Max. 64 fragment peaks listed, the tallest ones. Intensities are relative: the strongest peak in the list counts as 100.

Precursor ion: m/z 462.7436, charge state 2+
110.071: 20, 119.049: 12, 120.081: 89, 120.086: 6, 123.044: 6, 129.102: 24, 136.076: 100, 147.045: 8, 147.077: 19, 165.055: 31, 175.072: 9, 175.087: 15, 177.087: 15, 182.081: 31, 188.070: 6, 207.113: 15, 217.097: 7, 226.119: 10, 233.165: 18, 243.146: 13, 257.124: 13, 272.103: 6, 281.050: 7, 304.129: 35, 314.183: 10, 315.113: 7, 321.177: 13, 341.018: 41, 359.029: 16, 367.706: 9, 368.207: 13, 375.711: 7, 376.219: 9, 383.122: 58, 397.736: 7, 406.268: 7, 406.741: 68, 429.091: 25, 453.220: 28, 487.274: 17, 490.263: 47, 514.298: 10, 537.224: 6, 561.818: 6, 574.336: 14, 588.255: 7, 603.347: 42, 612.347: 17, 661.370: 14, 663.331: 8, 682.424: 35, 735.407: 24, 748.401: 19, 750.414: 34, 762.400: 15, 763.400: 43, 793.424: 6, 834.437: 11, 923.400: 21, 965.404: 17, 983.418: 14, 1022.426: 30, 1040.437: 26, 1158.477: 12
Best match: SSFLNKASA
Probability correct: 0.99
Other possibilities: none
Molecular formula: C40H65N11O14
Protein match: Lysophospholipase-like protein 1 (LYPLAL1, Q5VWZ2)
Protein positions: 148-156
Residues whose order the peaks leave open: K6-A7, S8-A9
Fragment matches: 120.081: F immonium; 147.077: a2+; 175.072: b2+; 177.087: y2+; 304.129: b3-H2O+; 314.183: int. NKA; 375.711: y7++; 376.219: y4+; 490.263: y5+; 603.347: y6+; 748.401: b7+; 750.414: y7+

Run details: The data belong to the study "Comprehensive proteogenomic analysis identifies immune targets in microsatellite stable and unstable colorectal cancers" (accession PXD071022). The sample is from Homo sapiens. Conditions of this sample: material: primary tumor tissue (colon); clinical group: colorectal adenocarcinoma; extract: HLA class I peptides (W6/32 immunoprecipitation). Digestion protocol: none (no protease). Instrument = Orbitrap Ascend.